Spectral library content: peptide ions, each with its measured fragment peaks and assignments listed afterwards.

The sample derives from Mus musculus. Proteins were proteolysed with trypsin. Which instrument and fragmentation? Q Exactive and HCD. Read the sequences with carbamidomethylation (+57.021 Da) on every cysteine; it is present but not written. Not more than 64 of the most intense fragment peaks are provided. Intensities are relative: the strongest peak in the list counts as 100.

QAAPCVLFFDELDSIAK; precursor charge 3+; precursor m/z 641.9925
146.561: 22.0
169.097: 32.8
170.910: 22.2
177.657: 24.2
177.872: 25.1
218.150: 42.7 y2
229.120: 23.5
258.091: 55.2
261.022: 41.4
278.004: 30.6
355.066: 100.0
357.157: 26.3 int. PCV
363.160: 29.6
418.269: 33.7 y4
528.221: 37.3 b5
596.542: 26.7
610.270: 28.8 b6-NH3
627.297: 59.6 b6
646.364: 38.0 y6
711.724: 28.4
775.408: 45.2 y7
890.451: 45.4 y8
1037.503: 42.6 y9
1112.574: 31.5
1976.589: 41.1
P(correct): 99%

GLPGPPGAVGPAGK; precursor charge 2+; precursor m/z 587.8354
130.086: 1.3 y1-NH3
143.118: 9.4 a2
147.112: 2.0 y1
155.082: 29.8 int. PG
171.113: 3.0 b2
186.123: 2.0 y2-H2O
204.134: 4.7 y2
212.102: 1.6
250.155: 1.1 b3-H2O
252.135: 6.9 int. PGP
268.166: 1.2 b3
275.171: 1.1 y3
295.094: 1.3
297.192: 1.6 a4
309.156: 1.0 int. GPPG
323.171: 1.3 int. PPGA
325.187: 2.2 b4
349.186: 2.5 int. PGPP
372.224: 4.9 y4
377.217: 10.1 y9(2+)
380.192: 1.3
394.245: 1.8 a5
406.209: 1.5 int. PGPPG
411.234: 1.2
422.241: 2.8 b5
425.743: 100.0 y10(2+)
429.246: 11.8 y5
454.255: 4.5 y11(2+)
470.310: 1.3
477.245: 2.6 int. PGPPGA
479.259: 2.3 int. PPGAVG
502.781: 46.2 y12(2+)
528.315: 6.0 y6
548.320: 1.5 a7
576.316: 4.3 b7
599.350: 3.5 y7
615.327: 1.0
633.337: 1.9
647.354: 2.3 b8
656.372: 9.0 y8
704.377: 2.3
722.388: 1.8
753.426: 48.9 y9
761.380: 3.0
801.424: 1.6
850.479: 21.4 y10
907.502: 25.5 y11
961.450: 1.2
1004.555: 8.1 y12
P(correct): 99%

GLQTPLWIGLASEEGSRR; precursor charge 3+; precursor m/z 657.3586
136.076: 11.2
140.071: 5.0
143.118: 87.8 a2
159.092: 8.5 Imm-W
171.113: 31.8 b2
175.120: 14.3 y1
183.150: 10.3 int. PL-CO
184.108: 8.4
185.093: 13.7
188.139: 4.2
202.120: 6.5 int. QT-CO
211.145: 8.9 int. PL
212.103: 13.5 int. QT-H2O
213.088: 12.4
230.114: 12.1 int. QT
242.151: 3.2 int. LQ
264.135: 5.0
272.177: 3.3
283.145: 5.0
284.196: 7.5
292.130: 4.3
299.172: 18.2 b3
312.191: 3.5 int. TPL
355.199: 2.9
382.211: 3.6 b4-H2O
397.225: 9.1 int. PLW
400.220: 10.5 b4
433.216: 11.5
475.273: 5.7 y4
498.276: 3.2 int. TPLW
524.286: 6.3
531.272: 13.9 y10(2+)
562.258: 12.3
587.815: 13.1 y11(2+)
588.978: 8.1
591.295: 2.9
594.650: 3.1
604.314: 5.1 y5
633.296: 26.1
680.855: 21.5 y12(2+)
732.370: 10.2
737.396: 10.4 y13(2+)
776.922: 3.7 y14-H2O(2+)
777.423: 4.4 y14-H2O(2+) M+1
780.408: 4.4
785.923: 100.0 y14(2+)
803.377: 3.4
814.437: 10.3
820.427: 5.7
827.438: 2.8 y15-H2O(2+)
836.449: 37.8 y15(2+)
845.453: 3.5
857.394: 2.8
874.412: 4.1 y8-NH3
882.957: 11.5
891.472: 9.3 y16-H2O(2+)
891.968: 18.8 y16-NH3(2+)
898.463: 5.4
900.478: 15.6 y16(2+)
974.496: 4.2
1044.511: 7.8 y10-NH3
1061.534: 7.9 y10
1126.569: 5.5
1157.589: 3.6 y11-NH3
P(correct): 99%

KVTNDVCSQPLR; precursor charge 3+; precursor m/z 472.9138
130.049: 18.8
133.042: 20.0 Imm-C(cam)
148.060: 37.7
175.119: 58.2 y1
183.149: 14.3
186.088: 63.5
237.842: 10.9
258.109: 19.6
259.091: 14.1
278.019: 12.2
288.192: 34.1
331.127: 15.0 int. TND
385.256: 82.6 y3
386.268: 14.6
412.629: 14.4
441.647: 11.4
442.135: 20.8
450.643: 31.7
463.651: 12.0
513.318: 17.8 y4
519.236: 21.3
538.209: 34.0
556.222: 25.1
558.287: 100.0 b5
600.345: 59.0 y5
629.360: 16.2 a6
657.361: 37.7 b6
698.285: 15.7
731.356: 16.6
760.383: 86.7 y6
P(correct): 99%